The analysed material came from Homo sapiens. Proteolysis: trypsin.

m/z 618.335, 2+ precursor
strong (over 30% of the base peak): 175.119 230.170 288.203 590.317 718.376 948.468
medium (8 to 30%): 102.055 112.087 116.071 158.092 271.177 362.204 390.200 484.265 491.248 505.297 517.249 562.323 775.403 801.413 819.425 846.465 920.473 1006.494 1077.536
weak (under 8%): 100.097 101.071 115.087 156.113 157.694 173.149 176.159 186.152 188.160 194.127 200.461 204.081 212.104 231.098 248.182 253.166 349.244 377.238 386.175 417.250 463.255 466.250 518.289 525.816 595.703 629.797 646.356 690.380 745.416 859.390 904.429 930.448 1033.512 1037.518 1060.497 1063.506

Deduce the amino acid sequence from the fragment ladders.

Precursor at m/z 618.335 and 2+, hence neutral mass 1234.655 Da.

y ladder from the C-terminus, baseline water + proton = 19.018:
y1 175.119: +156.101 = R
y2 288.203: +113.084 = L/I
y3 417.250: +129.047 = E
y4 518.289: +101.039 = T
y5 646.356: +128.067 = Q
y6 745.416: +99.060 = V
y7 846.465: +101.049 = T
Subtract the last y ion from the whole peptide (MH+): 389.20 = C(+57.02) with the terminal +229.16

b ions in order from the N-terminus, measured from a proton (1.007):
b1 390.200: +389.193 = C(+57.02) with the terminal +229.16
b2 491.248: +101.048 = T
b3 590.317: +99.069 = V
b4 718.376: +128.059 = Q
b5 819.425: +101.049 = T
b6 948.468: +129.043 = E
Last b -> MH+ - H2O (whole peptide): 269.18 = a gap, perhaps L/I + R

The match is [TMT6plex]-C[Carbamidomethyl]TVQTEIR (calculated mass 1234.654 Da). Caveat: nothing in these steps tells L from I.

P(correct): 99%
Ion assignments:
y2	288.203
y1	175.119
tag ion	230.170
b3	590.317
b6	948.468
b4	718.376
b2	491.248
y1-NH3	158.092
b5	819.425
b1	390.200
y7	846.465
y2-NH3	271.177
a1	362.204
a6	920.473
imm(E)	102.055
a3	562.323
imm(R-NH3)	112.087
b5-H2O	801.413
a2	463.255
internal TE	231.098
imm(Q)	101.071
y4	518.289
b6-H2O	930.448
y5	646.356
y6	745.416
a4	690.380
y3	417.250